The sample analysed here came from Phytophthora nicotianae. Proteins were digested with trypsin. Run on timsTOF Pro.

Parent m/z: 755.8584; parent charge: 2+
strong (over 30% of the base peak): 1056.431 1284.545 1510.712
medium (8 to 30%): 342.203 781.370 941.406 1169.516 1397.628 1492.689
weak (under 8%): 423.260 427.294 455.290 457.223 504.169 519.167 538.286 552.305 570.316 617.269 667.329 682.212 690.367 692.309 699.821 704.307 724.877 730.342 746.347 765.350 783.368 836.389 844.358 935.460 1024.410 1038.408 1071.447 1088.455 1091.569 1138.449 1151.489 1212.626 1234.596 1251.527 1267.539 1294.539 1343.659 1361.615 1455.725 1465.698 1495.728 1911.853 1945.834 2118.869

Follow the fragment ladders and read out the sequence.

The precursor appears at m/z 755.8584 with charge 2+; its neutral mass is 1509.702 Da.

y ladder from the C-terminus, baseline water + proton = 19.018:
y? 423.260: +404.242 = unidentified residues
y? 538.286: +115.026 = D
y? 667.329: +129.043 = E
y? 781.370: +114.041 = N
y? 941.406: +160.036 = C(+57.02)
y? 1056.431: +115.025 = D
y? 1169.516: +113.085 = L/I
y? 1284.545: +115.029 = D
y? 1397.628: +113.083 = L/I
From the last y ion up to MH+: 113.08 = L/I

Series: b; read from: N-terminus; start: a proton (1.007):
b? 342.203: +341.196 = unidentified residues
b? 455.290: +113.087 = L/I
b? 570.316: +115.026 = D
b? 730.342: +160.026 = C(+57.02)
b? 1088.455: +358.113 = unidentified residues
b? 1251.527: +163.072 = Y
Remainder from the last b ion to MH+ minus water: 241.17 = perhaps K + L/I (order unknown)

That gives LLDLDC[Carbamidomethyl]NEDY<241.17>; these steps do not settle the rest. Any L could be I.

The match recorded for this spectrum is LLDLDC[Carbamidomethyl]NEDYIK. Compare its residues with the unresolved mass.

241.17 = IK (calculated 241.179)
Whole peptide: calculated 1509.702 Da, measured 1509.702.

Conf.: confident
Peak labels: b(3) = 342.20; y(3) = 423.26; a(4) = 427.29; b(4) = 455.29; y(4) = 538.29; b(5)-H2O = 552.31; b(5) = 570.32; y(5) = 667.33; b(6) = 730.34; y(6) = 781.37; y(7) = 941.41; y(8)-H2O = 1038.41; y(8) = 1056.43; b(9)-NH3 = 1071.45; b(9) = 1088.46; y(9)-H2O = 1151.49; y(9) = 1169.52; b(10) = 1251.53; y(10) = 1284.55; y(11) = 1397.63; precursor = 1510.71